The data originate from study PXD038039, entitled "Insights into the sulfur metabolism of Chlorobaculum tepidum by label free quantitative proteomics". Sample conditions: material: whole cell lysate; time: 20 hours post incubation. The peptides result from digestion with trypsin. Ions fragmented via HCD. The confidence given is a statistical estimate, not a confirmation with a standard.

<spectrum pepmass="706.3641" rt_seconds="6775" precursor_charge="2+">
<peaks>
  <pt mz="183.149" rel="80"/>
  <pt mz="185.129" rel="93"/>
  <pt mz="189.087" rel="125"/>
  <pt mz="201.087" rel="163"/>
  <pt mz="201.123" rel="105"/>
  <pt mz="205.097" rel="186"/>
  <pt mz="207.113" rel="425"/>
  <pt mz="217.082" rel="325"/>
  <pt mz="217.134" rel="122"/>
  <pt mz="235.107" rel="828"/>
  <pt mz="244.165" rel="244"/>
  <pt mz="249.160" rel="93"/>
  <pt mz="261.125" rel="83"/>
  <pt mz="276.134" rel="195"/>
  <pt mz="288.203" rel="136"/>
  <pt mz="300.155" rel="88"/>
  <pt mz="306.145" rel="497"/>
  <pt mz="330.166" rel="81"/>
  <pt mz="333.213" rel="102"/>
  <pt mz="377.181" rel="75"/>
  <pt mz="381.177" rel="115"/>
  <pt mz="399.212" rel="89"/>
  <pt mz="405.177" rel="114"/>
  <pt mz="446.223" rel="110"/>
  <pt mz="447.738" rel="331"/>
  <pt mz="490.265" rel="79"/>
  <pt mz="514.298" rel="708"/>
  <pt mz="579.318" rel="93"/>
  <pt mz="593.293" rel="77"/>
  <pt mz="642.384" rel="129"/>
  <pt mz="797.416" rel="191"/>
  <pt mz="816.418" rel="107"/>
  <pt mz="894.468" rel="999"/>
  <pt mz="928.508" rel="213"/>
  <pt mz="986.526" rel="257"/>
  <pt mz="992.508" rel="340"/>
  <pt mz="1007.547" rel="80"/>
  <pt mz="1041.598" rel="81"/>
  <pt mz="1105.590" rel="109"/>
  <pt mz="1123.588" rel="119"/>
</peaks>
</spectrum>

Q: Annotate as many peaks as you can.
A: b2 = 205.097; b3 = 276.134; y2 = 288.203; a4 = 377.181; internal-PPAD = 381.177; y7^2+ = 399.212; b4 = 405.177; y8^2+ = 447.738; y4 = 514.298; y7 = 797.416; y8 = 894.468; y9 = 1007.547

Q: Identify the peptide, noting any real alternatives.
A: GFAELPPADPEIR (confident, 99%)
Likely also present: YAALGDQIM(ox)VSVK, charge 2, m/z 705.87; its peaks: b2 = 235.107; b3 = 306.145; y3 = 333.213; y5 = 579.318; y9 = 992.508; y10 = 1105.590